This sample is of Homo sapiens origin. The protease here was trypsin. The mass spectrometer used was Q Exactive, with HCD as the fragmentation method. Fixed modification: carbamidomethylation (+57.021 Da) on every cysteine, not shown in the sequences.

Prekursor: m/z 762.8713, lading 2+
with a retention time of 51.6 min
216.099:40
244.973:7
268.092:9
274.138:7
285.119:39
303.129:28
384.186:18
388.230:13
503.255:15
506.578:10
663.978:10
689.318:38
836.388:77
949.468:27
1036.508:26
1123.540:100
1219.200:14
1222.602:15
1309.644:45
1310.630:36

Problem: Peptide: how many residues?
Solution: The peptide is 14 residues long.

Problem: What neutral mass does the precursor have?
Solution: Evaluating 2 × (m/z − 1.00728) gives 1523.728 Da.

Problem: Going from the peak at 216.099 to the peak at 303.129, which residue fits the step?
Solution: The gap amounts to 87.030; the matching residue is serine (S) at residue mass 87.032.

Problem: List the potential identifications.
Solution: SQSVSSLFGEDNVR
Estimated probability: 0.99

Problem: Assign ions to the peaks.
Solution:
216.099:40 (b2)
244.973:7 (?)
268.092:9 (?)
274.138:7 (internal SVS)
285.119:39 (b3-H2O)
303.129:28 (b3)
384.186:18 (b4-H2O)
388.230:13 (y3)
503.255:15 (y4)
506.578:10 (?)
663.978:10 (?)
689.318:38 (y6)
836.388:77 (y7)
949.468:27 (y8)
1036.508:26 (y9)
1123.540:100 (y10)
1219.200:14 (?)
1222.602:15 (y11)
1309.644:45 (y12)
1310.630:36 (?)

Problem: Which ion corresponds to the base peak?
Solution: The signal at m/z 1123.540 is annotated y10: the last 10 residues (SSLFGEDNVR), charge 1+.

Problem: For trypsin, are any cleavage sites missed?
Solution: None.